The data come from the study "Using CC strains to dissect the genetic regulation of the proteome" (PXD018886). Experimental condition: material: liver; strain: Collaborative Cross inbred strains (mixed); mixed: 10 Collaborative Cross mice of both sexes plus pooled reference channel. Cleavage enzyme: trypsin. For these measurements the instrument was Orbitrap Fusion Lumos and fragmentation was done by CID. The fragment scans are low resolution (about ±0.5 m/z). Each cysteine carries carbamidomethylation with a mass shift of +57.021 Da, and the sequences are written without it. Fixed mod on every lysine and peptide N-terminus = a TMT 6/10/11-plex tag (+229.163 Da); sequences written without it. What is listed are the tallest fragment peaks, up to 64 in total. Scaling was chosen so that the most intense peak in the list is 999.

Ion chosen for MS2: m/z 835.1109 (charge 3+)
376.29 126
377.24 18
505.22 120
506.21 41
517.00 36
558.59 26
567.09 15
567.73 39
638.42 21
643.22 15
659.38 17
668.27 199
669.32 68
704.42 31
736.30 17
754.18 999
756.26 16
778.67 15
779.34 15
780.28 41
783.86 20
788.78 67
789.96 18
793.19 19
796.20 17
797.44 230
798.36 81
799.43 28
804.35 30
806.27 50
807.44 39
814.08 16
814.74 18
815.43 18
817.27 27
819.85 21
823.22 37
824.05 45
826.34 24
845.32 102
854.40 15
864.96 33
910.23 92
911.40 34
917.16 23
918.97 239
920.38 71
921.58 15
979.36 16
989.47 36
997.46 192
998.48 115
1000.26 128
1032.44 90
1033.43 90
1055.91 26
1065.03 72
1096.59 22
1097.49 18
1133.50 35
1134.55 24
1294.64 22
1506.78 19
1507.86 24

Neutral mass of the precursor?
2502.311 Da, found by subtracting 1.00728 from the m/z and multiplying the difference by 3.

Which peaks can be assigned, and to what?
| m/z | ion |
|---|---|
| 376.29 | y1 |
| 505.22 | y2 |
| 668.27 | y3 |
| 910.23 | y5 |
| 997.46 | y6 |
| 1096.59 | y7 |
| 806.27 | b5 |
| 1032.44 | b7 |
| 1133.50 | b8 |
| 704.42 | b10^2 |
| 1506.78 | b11 |
| 754.18 | b11^2 |
| 918.97 | b14^2 |
| 1000.26 | b15^2 |
| 780.28 | y4-NH3 |
| 638.42 | b9-H2O^2 |
| 797.44 | y4 or b12^2 |
| 845.32 | b13-H2O^2 or b13-NH3^2 |
| 377.24 | y1 iso1 |
| 506.21 | y2 iso1 |
| 669.32 | y3 iso1 |
| 911.40 | y5 iso1 |
| 998.48 | y6 iso1 |
| 1097.49 | y7 iso1 |
| 1134.55 | b8 iso1 |

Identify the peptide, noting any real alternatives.
1. VENAYILTCNVSLEYEK	0.99